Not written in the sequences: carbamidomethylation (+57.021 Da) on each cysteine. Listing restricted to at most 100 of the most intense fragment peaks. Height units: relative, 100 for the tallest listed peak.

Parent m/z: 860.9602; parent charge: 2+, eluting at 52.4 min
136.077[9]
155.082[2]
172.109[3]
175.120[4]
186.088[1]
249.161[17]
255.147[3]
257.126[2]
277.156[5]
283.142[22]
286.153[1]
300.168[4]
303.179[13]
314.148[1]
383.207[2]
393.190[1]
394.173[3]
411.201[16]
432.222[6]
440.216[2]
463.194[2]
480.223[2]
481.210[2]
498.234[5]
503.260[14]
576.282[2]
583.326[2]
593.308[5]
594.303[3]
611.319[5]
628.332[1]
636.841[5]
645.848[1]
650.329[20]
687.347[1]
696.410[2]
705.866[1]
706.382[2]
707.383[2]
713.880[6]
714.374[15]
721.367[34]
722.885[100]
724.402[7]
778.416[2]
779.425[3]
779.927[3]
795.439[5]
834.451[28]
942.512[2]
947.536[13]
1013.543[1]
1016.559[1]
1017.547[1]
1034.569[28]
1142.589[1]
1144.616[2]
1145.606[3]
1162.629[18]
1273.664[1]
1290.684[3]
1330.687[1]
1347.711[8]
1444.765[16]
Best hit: YLPGQQSLLAFAEQR [99%]
Formula: C78H121N21O23; Cleavages seen: 14 of 14; Protein: Sialidase-2 (NEU2, Q9Y3R4); Residues: 27-41; Organism: Homo sapiens; Residues the ladder does not order: none
Identified fragments: y1 (175.12), y2 (303.18), y3 (432.22), y4 (503.26), y5 (650.33), y6 (721.37), y7 (834.45), y8 (947.54), y9 (1034.57), y10 (1162.63), y11 (1290.68), y11(2+) (645.85), y12 (1347.71), y13 (1444.77), y13(2+) (722.89), y14(2+) (779.43), b2 (277.16), b6 (687.35), y2-NH3 (286.15), y9-H2O (1016.56), y9-NH3 (1017.55), y10-H2O (1144.62), y10-NH3 (1145.61), y11-NH3 (1273.66), y11-H2O(2+) (636.84), y12-NH3 (1330.69), y13-H2O(2+) (713.88), y13-NH3(2+) (714.37), a2 (249.16), int(PG) (155.08), int(GQ) (186.09), int(QQ) (257.13), int(PGQ) (283.14), int(GQQ) (314.15), int(PGQQ) (411.20), int(PGQQS) (498.23), int(PGQQSL) (611.32), Imm-Y (136.08), y14(2+)+i (779.93)

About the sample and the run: The sample material stems from Homo sapiens. Fragmentation: HCD.